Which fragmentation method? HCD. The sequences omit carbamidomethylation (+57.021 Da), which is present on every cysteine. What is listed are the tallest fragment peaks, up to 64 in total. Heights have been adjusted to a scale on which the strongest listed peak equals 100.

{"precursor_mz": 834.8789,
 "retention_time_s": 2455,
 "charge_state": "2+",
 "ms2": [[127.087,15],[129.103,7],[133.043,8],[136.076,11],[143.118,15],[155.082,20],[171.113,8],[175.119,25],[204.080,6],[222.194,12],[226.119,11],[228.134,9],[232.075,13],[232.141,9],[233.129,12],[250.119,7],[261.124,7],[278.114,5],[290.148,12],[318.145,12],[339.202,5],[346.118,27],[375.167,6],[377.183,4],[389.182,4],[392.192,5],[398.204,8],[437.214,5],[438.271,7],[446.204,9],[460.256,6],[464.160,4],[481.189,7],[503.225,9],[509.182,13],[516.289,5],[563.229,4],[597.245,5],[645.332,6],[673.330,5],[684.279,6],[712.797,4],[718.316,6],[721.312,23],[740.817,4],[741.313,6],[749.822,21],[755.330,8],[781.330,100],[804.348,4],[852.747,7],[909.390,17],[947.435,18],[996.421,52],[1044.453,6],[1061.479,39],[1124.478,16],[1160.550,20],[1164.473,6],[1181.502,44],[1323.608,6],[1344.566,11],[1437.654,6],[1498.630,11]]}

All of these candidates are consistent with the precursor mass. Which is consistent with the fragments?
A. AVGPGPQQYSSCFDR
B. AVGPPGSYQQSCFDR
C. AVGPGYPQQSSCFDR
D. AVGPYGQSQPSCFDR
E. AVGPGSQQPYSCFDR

Candidate D: AVGPYGQSQPSCFDR.

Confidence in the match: secure, 99%
Peak labels: int GP-CO = 127.087 | immonium C(cam) = 133.043 | immonium Y = 136.076 | a2 = 143.118 | int GP = 155.082 | b2 = 171.113 | y1 = 175.119 | int QP = 226.119 | b3 = 228.134 | int PY-CO = 233.129 | int PY = 261.124 | y2 = 290.148 | int GPY = 318.145 | int GPYG = 375.167 | y3 = 437.214 | int PYGQ = 446.204 | y4 = 597.245 | b7 = 673.330 | y5 = 684.279 | y12-NH3^2+ = 712.797 | y12^2+ = 721.312 | y13-H2O^2+ = 740.817 | y13-NH3^2+ = 741.313 | y13^2+ = 749.822 | y6 = 781.330 | y7 = 909.390 | y8 = 996.421 | y9 = 1124.478 | y10-NH3 = 1164.473 | y10 = 1181.502 | y11 = 1344.566 | y13 = 1498.630
Likely interfering peptide: CANYVNGNMENAVGR (2+), giving b2 = 232.075 | y2 = 232.141 | b3 = 346.118 | b4 = 509.182 | y5 = 516.289 | y6 = 645.332 | y9 = 947.435 | y10 = 1061.479 | y11 = 1160.550 | y12 = 1323.608 | y13 = 1437.654